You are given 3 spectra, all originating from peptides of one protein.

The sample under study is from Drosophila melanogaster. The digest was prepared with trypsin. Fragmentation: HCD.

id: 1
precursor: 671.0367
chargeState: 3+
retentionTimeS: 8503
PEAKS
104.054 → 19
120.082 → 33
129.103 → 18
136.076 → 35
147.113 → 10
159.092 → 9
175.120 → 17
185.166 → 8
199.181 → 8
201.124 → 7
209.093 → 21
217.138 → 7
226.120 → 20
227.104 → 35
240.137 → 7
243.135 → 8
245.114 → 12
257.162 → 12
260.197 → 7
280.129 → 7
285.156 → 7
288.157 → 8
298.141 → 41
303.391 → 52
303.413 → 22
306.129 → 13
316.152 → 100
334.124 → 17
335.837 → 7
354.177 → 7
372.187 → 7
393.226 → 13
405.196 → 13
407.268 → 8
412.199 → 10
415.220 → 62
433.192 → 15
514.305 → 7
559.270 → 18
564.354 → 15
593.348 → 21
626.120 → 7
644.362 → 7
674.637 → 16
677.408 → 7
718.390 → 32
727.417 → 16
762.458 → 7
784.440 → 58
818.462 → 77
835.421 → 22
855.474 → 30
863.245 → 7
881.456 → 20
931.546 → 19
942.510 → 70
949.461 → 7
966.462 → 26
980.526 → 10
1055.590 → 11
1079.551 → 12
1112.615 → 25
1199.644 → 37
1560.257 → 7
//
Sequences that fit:
#1 [Acetyl]-TTAVLGGGLSGLSAGYYLLR - near certain
Annotated peaks:
ion	m/z
imm(Y)	136.076
y1	175.120
int LS	201.124
b2-H2O	227.104
b2	245.114
int LGGG	285.156
a3	288.157
b3-H2O	298.141
b3	316.152
b4	415.220
y4	564.354
y5	727.417
y6	784.440
y7	855.474
y8	942.510
y9	1055.590
y10	1112.615
y11	1199.644

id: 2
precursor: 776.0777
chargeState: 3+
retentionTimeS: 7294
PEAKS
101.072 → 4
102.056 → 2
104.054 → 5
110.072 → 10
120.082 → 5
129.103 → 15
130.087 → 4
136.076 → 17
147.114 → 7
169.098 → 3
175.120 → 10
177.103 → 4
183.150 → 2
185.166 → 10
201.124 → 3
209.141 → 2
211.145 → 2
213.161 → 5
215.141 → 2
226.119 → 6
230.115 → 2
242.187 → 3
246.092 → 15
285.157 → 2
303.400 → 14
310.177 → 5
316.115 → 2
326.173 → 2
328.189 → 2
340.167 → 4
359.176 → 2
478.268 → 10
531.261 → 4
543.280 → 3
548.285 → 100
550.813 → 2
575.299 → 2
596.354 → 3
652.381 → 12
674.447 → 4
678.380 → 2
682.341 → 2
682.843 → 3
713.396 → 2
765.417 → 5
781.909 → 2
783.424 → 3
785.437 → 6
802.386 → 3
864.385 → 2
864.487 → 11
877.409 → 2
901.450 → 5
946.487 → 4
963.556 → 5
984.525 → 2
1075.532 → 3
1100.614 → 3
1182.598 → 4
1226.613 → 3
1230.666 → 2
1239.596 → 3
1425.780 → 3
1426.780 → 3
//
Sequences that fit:
#1 MNIKDAEVPVEHVVSSLPAYK - near certain
Annotated peaks:
ion	m/z
imm(E)	102.056
imm(M)	104.054
imm(H)	110.072
y1-H2O	129.103
y1-NH3	130.087
imm(Y)	136.076
y1	147.114
b2	246.092
y2	310.177
int DAE	316.115
int EVP	326.173
b3	359.176
y4	478.268
y10²⁺	550.813
y6	678.380
b12²⁺	682.341
b12²⁺ isotope	682.843
y13²⁺	713.396
y7	765.417
b7	802.386
y8	864.487
b8	901.450
y9	963.556
y18²⁺	984.525
y10	1100.614
b11	1226.613
y13	1425.780
y13 isotope	1426.780

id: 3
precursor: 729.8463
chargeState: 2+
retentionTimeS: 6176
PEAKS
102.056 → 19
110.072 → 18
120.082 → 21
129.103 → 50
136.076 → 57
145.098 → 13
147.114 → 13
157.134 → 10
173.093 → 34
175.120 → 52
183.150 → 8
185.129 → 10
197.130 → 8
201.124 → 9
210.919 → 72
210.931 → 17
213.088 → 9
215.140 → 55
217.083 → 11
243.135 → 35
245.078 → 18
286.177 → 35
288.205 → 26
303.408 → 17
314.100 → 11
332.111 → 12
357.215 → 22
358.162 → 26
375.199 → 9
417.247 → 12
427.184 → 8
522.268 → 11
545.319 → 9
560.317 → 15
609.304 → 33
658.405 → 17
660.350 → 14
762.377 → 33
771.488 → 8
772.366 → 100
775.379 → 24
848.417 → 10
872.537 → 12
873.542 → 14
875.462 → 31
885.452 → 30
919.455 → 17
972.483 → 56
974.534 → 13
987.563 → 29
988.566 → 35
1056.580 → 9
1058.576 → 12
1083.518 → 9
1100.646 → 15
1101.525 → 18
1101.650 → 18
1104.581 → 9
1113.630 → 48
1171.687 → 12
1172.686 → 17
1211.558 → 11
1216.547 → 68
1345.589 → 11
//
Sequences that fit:
#1 LEDESIYSFAER - near certain
Annotated peaks:
ion	m/z
imm(E)	102.056
imm(F)	120.082
imm(Y)	136.076
y1	175.120
a2	215.140
b2	243.135
int DES-H2O	314.100
int DES	332.111
b3	358.162
y3	375.199
y4	522.268
y5	609.304
y6	772.366
y7	885.452
y8	972.483
y9-H2O	1083.518
y9	1101.525
y10	1216.547
y11	1345.589
Another precursor seems to contribute: TALAIDTIINQKR, charge 2, m/z 728.93; its peaks: b2 173.093, b3 286.177, b4 357.215, y4 545.319, y5 658.405, y6 771.488, y7 872.537, y8 987.563, y9 1100.646, y10 1171.687

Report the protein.
Protoporphyrinogen oxidase (Ppox, Q9U8D0).

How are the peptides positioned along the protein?
TTAVLGGGLSGLSAGYYLLR (2-21), LEDESIYSFAER (139-150), MNIKDAEVPVEHVVSSLPAYK (278-298).

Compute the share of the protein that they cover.
11% of the protein: 53 of 475 residues.